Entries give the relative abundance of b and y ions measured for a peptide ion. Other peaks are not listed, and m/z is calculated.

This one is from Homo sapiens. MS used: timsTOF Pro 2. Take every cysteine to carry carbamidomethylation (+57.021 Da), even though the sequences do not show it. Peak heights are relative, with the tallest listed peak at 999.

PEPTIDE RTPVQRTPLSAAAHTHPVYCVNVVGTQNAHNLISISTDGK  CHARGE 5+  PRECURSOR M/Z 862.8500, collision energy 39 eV
[862.969]=999 <b16^2+>
[592.817]=947 <y11^2+>
[749.386]=866 <y14^2+>
[820.441]=777 <y8>
[1114.060]=681 <y21^2+>
[620.325]=659 <y6>
[507.241]=644 <y5>
[707.357]=621 <y7>
[420.209]=577 <y4>
[743.916]=577 <b14^2+>
[1047.568]=466 <y10>
[933.525]=437 <y9>
[828.421]=422 <y16^2+>

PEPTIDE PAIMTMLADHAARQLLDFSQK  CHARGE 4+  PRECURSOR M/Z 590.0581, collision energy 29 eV
[754.379]=999 <b14^2+>
[764.897]=939 <y13^2+>
[973.002]=764 <y17^2+>
[1042.027]=764 <b19^2+>
[645.310]=691 <b6>
[758.394]=670 <b7>
[1038.522]=657 <y18^2+>
[282.181]=610 <b3>
[800.416]=603 <y14^2+>
[922.478]=577 <y16^2+>
[509.272]=503 <y4>
[514.269]=375 <b5>
[638.854]=335 <y11^2+>

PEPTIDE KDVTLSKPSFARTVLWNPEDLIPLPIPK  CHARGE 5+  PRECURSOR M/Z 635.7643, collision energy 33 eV
[454.302]=999 <y4>
[972.539]=810 <b17^2+>
[664.439]=744 <y6>
[665.878]=475 <b12^2+>
[357.250]=389 <y3>
[890.607]=378 <y8>
[444.245]=375 <b4>
[244.166]=369 <y2>
[872.506]=369 <y15^2+>
[332.723]=364 <y6^2+>
[616.368]=361 <y11^2+>
[435.258]=332 <b8^2+>
[822.972]=269 <y14^2+>
[644.361]=263 <b6>
[765.936]=263 <b14^2+>
[557.329]=240 <b5>
[1143.100]=238 <b20^2+>
[716.401]=235 <b13^2+>
[915.517]=232 <b16^2+>
[956.541]=215 <b9>
[822.478]=200 <b15^2+>
[1103.609]=195 <b10>
[1199.642]=169 <b21^2+>
[777.523]=163 <y7>
[772.456]=123 <b7>
[1005.634]=109 <y9>
[567.386]=97 <y5>
[587.827]=63 <b11^2+>

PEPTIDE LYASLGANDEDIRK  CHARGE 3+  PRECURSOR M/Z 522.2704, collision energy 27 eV
[416.298]=999 <y3>
[565.794]=960 <y10^2+>
[960.474]=822 <y8>
[609.310]=761 <y11^2+>
[644.828]=584 <y12^2+>
[1017.496]=584 <y9>
[775.394]=423 <y6>

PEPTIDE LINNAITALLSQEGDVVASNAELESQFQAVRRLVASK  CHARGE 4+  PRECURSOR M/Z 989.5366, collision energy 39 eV
[639.382]=999 <b6>
[526.298]=707 <b5>
[1352.207]=667 <y25^2+>
[1152.127]=579 <y21^2+>
[811.467]=456 <b8>
[500.325]=436 <y9^2+>
[966.537]=428 <y17^2+>
[1516.294]=424 <y28^2+>
[455.261]=396 <b4>
[404.250]=360 <y4>
[740.430]=340 <b7>
[1037.635]=340 <b10>
[1067.074]=340 <y19^2+>
[1124.667]=328 <b11>
[1287.685]=328 <y24^2+>
[1023.558]=268 <y18^2+>
[924.551]=224 <b9>
[1201.661]=216 <y22^2+>
[1127.701]=208 <y10>
[1259.175]=208 <y23^2+>
[1102.593]=168 <y20^2+>
[1459.752]=128 <y27^2+>
[227.175]=76 <b2>

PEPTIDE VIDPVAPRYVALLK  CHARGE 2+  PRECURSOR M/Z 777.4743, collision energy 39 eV
[959.604]=999 <y8>
[373.281]=716 <y3>
[260.197]=654 <y2>
[328.187]=547 <b3>
[1341.789]=521 <y12>
[1294.752]=496 <b12>
[1030.641]=440 <y9>
[425.239]=358 <b4>
[1181.668]=346 <b11>
[595.345]=214 <b6>
[1226.762]=163 <y11>
[1110.631]=132 <b10>
[1407.836]=132 <b13>

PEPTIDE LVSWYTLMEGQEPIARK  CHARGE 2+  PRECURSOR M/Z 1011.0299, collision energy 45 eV
[584.388]=999 <y5>
[1027.553]=778 <y9>
[1158.594]=663 <y10>
[863.466]=643 <b7>
[750.382]=586 <b6>
[1372.725]=557 <y12>
[898.510]=106 <y8>